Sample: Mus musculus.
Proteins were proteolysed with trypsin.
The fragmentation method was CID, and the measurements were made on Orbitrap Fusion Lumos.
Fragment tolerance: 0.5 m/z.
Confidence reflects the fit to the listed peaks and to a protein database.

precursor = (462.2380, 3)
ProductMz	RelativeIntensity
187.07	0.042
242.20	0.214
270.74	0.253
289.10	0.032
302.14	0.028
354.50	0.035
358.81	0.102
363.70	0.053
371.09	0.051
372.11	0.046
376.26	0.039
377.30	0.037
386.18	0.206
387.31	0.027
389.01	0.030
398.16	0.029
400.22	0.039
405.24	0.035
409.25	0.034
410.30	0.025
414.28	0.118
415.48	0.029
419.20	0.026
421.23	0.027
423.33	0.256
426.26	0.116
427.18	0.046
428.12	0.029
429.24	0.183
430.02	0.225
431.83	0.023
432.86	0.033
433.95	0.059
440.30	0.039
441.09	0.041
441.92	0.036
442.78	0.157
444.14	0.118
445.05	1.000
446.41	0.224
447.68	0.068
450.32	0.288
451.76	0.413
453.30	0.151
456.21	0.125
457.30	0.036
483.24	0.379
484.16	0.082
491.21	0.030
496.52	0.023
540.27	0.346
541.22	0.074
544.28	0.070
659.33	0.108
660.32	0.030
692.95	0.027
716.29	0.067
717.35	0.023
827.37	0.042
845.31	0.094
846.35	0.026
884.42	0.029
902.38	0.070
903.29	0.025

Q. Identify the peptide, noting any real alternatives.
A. [+229.1629]-GGLSDGEGPPGGR
Chance of being right: 99%

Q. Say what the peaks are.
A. {"289.10": "y3+", "386.18": "y4+", "483.24": "y5+", "242.20": "y5++", "540.27": "y6+", "270.74": "y6++", "363.70": "y8++", "421.23": "y9++", "544.28": "b4+", "659.33": "b5+", "716.29": "b6+", "358.81": "b6++", "845.31": "b7+", "423.33": "b7++", "902.38": "b8+", "451.76": "b8++", "827.37": "b7-H2O+", "414.28": "b7-H2O++", "884.42": "b8-H2O+", "442.78": "b8-H2O++", "429.24": "a3+", "387.31": "y4+ iso1", "484.16": "y5+ iso1", "541.22": "y6+ iso1", "660.32": "b5+ iso1", "717.35": "b6+ iso1", "846.35": "b7+ iso1", "903.29": "b8+ iso1"}

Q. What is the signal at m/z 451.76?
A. The ion at m/z 451.76 is b8++, corresponding to the first 8 residues (GGLSDGEG), charge 2+.

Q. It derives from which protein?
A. Synaptic vesicle glycoprotein 2A (Sv2a, Q9JIS5), residues 124 to 136.

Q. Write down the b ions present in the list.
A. b4, b5, b6, b7 and b8.